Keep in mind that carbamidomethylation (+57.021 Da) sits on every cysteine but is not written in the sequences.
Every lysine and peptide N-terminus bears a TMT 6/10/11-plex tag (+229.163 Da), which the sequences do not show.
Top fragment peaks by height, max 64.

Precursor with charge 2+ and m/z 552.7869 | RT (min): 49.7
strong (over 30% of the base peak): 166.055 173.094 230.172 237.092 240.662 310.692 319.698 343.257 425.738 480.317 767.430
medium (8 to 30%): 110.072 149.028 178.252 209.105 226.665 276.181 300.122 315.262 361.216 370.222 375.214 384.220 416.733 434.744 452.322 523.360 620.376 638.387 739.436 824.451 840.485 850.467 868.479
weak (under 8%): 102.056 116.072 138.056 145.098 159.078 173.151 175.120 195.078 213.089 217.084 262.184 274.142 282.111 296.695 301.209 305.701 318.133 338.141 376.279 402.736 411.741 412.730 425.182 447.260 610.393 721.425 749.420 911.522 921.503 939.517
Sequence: LHASETAM(ox), 0.99
Chemical formula: C43[13C]4H78N11[15N]O16S
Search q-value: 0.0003
Source protein: Acyl-CoA dehydrogenase domain protein (Dhaf_2863, B8FXG7)
Peptide ends: one end was not made by the enzyme
Peak labels: {"102.06": "immonium E", "110.07": "immonium H", "159.08": "AS internal", "166.06": "y_1", "173.09": "y_2-CH4SO", "209.11": "HA internal", "217.08": "SE internal", "230.17": "tag ion", "237.09": "y_2", "274.14": "y_3-CH4SO", "300.12": "SET-H2O internal", "310.69": "b_4-H2O^2+", "315.26": "a_1", "318.13": "SET internal", "319.70": "b_4^2+", "338.14": "y_3", "343.26": "b_1", "375.21": "b_5-H2O^2+", "384.22": "b_5^2+", "425.18": "HASE internal", "425.74": "b_6-H2O^2+", "434.74": "b_6^2+", "452.32": "a_2", "480.32": "b_2", "523.36": "a_3", "610.39": "a_4", "620.38": "b_4-H2O", "638.39": "b_4", "739.44": "a_5", "749.42": "b_5-H2O", "767.43": "b_5", "840.49": "a_6", "850.47": "b_6-H2O", "868.48": "b_6", "911.52": "a_7", "921.50": "b_7-H2O", "939.52": "b_7"}

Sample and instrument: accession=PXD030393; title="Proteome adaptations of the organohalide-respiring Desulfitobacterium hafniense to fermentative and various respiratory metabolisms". The specimen is from Desulfitobacterium hafniense DCB-2. Recorded for this sample: strain: DCB-2; material: cells; extract: OFF-Gel peptide fraction; fraction: 05. enzyme=trypsin. Mass spectrometer: Orbitrap Fusion Lumos. Fragmentation method: HCD.